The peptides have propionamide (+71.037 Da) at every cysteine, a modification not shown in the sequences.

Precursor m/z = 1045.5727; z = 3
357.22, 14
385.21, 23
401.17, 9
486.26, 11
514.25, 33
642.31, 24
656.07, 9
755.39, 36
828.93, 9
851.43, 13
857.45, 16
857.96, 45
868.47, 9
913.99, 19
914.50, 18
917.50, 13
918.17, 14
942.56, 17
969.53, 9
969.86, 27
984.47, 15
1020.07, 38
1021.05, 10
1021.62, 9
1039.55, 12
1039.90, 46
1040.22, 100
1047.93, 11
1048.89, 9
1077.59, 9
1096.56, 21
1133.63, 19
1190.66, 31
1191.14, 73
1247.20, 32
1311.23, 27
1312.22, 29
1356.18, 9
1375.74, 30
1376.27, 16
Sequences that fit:
1) IDGVEQLNNILVIGMTNRPDLIDEALLR	fairly confident
Chemical formula: C136H232N38O44S | Theoretical neutral mass: 3133.6805 Da | Mass error: +5.0 ppm | Bonds covered: 12 of 27 | Measured neutral mass: 3133.696 Da
Assigned peaks:
385.21 → b4
401.17 → int. DGVE
514.25 → b5
642.31 → b6
755.39 → b7
828.93 → y14^2
851.43 → b8-18
857.45 → y15^2
913.99 → y16^2
942.56 → y8
969.53 → y26^3
969.86 → y26^3 M+1
1020.07 → y18^2
1039.55 → b19^2
1039.90 → precursor-17^3
1040.22 → precursor-17^3 M+1
1096.56 → b10
1133.63 → y20^2
1190.66 → y21^2
1247.20 → y22^2
1311.23 → y23^2
1375.74 → y24^2

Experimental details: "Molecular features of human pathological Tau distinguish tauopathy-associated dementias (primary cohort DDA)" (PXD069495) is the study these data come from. Sample: Homo sapiens. Recorded for this sample: material: cerebral cortex; clinical group: chronic traumatic encephalopathy; extract: sarkosyl-insoluble fraction. Protease used: trypsin. Acquisition instrument: timsTOF Pro.